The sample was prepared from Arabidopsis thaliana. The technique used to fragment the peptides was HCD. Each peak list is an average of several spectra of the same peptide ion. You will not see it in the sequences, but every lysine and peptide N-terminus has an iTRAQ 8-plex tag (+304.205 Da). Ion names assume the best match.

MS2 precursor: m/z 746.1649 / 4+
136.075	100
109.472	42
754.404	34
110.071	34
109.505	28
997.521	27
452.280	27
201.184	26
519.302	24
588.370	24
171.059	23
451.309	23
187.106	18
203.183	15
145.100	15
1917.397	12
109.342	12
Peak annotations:
* 451.309 = y1 +K
* 588.370 = y2 +H
* 452.280 = b1 +F
* 754.404 = b4 +STN
* 997.521 = b7 +VSG
* 187.106 = int. VS
* 110.071 = immonium H
* 136.075 = immonium Y
Proposed sequence: FSTNVSGVYAIGDVIPGPMLAHK - low